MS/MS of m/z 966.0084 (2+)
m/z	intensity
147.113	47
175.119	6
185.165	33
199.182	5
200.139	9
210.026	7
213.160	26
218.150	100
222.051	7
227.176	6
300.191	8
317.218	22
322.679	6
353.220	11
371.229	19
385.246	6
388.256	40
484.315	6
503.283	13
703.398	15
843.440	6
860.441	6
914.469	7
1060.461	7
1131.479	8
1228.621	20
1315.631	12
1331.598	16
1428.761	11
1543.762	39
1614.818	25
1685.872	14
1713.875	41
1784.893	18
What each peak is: 147.113: y1 +K, 218.150: y2 +A, 317.218: y3 +V, 388.256: y4 +A, 503.283: y5 +D, 703.398: y7 +SI, 213.160: b2 +IV, 300.191: b3 +S, 371.229: b4 +A, 484.315: b5 +L, 1228.621: b11, 1543.762: b14 +SID, 1614.818: b15 +A, 1713.875: b16 +V, 1784.893: b17 +A, 200.139: y2-H2O, 353.220: b4-H2O, 185.165: a2, 1685.872: a16
Top hit: IVSALSENREESIDAVAK - 99%
Formula: C81H139N23O31 | Monoisotopic mass: 1930.0007 Da | Error: +0.8 ppm | Share of listed intensity explained: 81% | Bonds covered: 10 of 17 | Source protein: G domain-containing protein (LtaPh_2504800, A0A640KJA2) | Position in protein: 22-39 | Taxon: Leishmania tarentolae | Stretches of unproven order: I1-V2, S6-E11, S12-I13

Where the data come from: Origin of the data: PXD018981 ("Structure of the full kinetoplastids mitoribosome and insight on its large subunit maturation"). Species in the dataset: Leishmania tarentolae and Trypanosoma cruzi cruzi. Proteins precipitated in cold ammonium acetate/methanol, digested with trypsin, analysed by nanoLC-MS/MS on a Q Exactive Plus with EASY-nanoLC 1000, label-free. Proteins were cut into peptides with trypsin. Fragmentation technique: HCD.